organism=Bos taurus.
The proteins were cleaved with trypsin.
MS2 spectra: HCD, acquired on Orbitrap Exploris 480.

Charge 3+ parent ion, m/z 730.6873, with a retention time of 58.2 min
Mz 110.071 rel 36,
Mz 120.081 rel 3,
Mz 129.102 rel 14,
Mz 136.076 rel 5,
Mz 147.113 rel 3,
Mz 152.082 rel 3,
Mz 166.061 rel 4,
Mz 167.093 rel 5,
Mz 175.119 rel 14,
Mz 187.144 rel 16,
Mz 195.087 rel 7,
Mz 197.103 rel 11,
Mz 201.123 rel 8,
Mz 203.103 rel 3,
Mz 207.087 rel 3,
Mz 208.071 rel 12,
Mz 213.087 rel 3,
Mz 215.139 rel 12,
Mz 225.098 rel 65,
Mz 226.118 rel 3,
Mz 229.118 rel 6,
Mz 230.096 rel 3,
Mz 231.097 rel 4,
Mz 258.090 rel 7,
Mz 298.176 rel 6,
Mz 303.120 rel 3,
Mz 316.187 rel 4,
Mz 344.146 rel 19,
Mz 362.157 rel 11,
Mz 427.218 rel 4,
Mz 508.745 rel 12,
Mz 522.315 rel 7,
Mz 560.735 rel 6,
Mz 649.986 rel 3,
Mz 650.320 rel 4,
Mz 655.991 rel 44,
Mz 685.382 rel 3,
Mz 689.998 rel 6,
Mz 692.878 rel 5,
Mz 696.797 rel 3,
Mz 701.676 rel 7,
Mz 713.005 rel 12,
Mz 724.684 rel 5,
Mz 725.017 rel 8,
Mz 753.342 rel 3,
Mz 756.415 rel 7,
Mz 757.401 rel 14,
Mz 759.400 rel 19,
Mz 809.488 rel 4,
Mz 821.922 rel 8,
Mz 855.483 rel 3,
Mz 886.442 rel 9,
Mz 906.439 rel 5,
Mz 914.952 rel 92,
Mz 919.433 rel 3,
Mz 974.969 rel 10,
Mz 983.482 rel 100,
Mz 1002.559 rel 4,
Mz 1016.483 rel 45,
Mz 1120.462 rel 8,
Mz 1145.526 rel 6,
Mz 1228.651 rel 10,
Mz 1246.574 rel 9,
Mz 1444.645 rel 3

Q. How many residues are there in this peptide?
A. Length: 18 residues.

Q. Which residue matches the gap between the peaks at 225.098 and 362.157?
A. The distance between the peaks is 137.059, which fits the residue mass of histidine (H), 137.059.

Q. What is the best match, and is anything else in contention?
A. SHHGEEERPEFVAYPHLR [very strong, 99%]

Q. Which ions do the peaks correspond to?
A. 110.071 H immonium, 120.081 F immonium, 136.076 Y immonium, 167.093 int(HG-CO), 175.119 y_1, 195.087 int(HG), 197.103 a_2, 207.087 b_2-H2O, 225.098 b_2, 344.146 b_3-H2O, 362.157 b_3, 522.315 y_4, 655.991 y_16+++, 685.382 y_5, 692.878 y_11++, 701.676 y_17+++, 724.684 precursor-H2O+++, 725.017 precursor-NH3+++, 753.342 b_13++, 756.415 y_6, 757.401 y_12++, 821.922 y_13++, 855.483 y_7, 886.442 y_14++, 906.439 y_15-NH3++, 914.952 y_15++, 974.969 y_16-NH3++, 983.482 y_16++, 1002.559 y_8, 1228.651 y_10